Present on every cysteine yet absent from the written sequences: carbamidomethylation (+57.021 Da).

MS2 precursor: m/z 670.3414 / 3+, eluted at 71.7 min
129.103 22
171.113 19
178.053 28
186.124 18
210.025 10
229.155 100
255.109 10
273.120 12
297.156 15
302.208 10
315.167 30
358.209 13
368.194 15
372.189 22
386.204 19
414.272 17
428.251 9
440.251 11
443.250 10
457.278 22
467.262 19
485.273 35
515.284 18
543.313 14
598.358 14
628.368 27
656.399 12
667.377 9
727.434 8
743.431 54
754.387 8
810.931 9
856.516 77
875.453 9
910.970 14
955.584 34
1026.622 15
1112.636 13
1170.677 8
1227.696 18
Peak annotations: 754.39 = y(12) 2+; 810.93 = y(13) 2+ +L; 875.45 = y(14) 2+ +E; 910.97 = y(15) 2+ +A; 129.10 = y(1)-H2O
Best candidate: STAELEAEELEKLQQYK, 0.90
Modified residues: none; Molecular formula: C87H141N21O33; Error: +1.1 ppm; Share of listed intensity explained: 8%; Bonds covered: 4 of 16; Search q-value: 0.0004; Protein match: Targeting protein for Xklp2 (TPX2, Q9ULW0); Protein positions: 385-401; Residues the ladder does not order: S1-T2, E6-K17
Probable co-eluting peptide: LGGSAVISLEGKPL (2+), giving 171.11 = b(2); 229.16 = y(2); 315.17 = b(4); 386.20 = b(5); 414.27 = y(4); 485.27 = b(6); 543.31 = y(5); 598.36 = b(7); 656.40 = y(6); 743.43 = y(7); 856.52 = y(8); 955.58 = y(9); 1026.62 = y(10); 1112.64 = b(12); 1170.68 = y(12); 1227.70 = y(13)

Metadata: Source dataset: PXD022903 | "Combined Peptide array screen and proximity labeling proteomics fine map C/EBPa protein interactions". The material is from Homo sapiens. For digestion, trypsin was used. Peptide fragmentation: HCD.